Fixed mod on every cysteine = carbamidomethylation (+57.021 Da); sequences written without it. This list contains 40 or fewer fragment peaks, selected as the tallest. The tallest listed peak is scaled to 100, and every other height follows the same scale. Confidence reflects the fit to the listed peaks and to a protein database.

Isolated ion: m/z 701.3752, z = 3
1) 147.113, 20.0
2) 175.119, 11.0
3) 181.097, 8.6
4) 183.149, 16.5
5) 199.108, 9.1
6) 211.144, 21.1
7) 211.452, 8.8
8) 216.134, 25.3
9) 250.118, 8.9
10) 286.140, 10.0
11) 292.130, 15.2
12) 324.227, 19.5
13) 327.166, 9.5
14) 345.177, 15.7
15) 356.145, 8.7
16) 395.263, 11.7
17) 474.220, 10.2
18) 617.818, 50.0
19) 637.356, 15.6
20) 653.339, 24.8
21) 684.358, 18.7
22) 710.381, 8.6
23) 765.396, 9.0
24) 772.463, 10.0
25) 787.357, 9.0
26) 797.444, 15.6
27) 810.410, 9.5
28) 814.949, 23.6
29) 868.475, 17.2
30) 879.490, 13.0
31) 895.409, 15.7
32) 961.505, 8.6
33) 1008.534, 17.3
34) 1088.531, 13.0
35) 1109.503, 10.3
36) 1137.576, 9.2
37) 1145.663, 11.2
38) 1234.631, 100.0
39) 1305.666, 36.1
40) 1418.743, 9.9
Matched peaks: y1 = 147.11, internal PL-CO = 183.15, b2-NH3 = 199.11, internal PL = 211.14, b2 = 216.13, b5²⁺ = 286.14, internal PLL = 324.23, b3-H2O = 327.17, b3 = 345.18, internal EEP = 356.15, internal PLLA = 395.26, b4 = 474.22, y10²⁺ = 617.82, y5 = 637.36, y11²⁺ = 653.34, b6 = 684.36, b7 = 797.44, y14²⁺ = 814.95, b8 = 868.48, y7 = 879.49, y8 = 1008.53, y9 = 1137.58, y10 = 1234.63, y11 = 1305.67, y12 = 1418.74
Potential peptides:
1) SKEEPLLAPEENKFETLK (prob. 99%)
Formula: C94H152N22O32
Error: +4.5 ppm
Share of listed intensity explained: 77%
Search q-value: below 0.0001
Source protein: Protein phosphatase 1 regulatory subunit 3A (Ppp1r3a, Q99MR9)
Species: Mus musculus
Observed mass: 2101.104 Da

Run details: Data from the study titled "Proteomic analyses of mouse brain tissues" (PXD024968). Sample from Mus musculus. The study examines brain proteome changes in a creatine transporter (Slc6a8) knockout mouse model of creatine transporter deficiency and the effect of intranasal dodecyl creatine ester treatment. Label-free proteomics was done on cortex, hippocampus, cerebellum, brain stem and muscle from wild-type, vehicle-treated knockout and treated knockout mice (8 per group). This run set holds vehicle-treated knockout and wild-type mice. The digesting enzyme was trypsin. Which instrument and fragmentation? Q Exactive HF and HCD.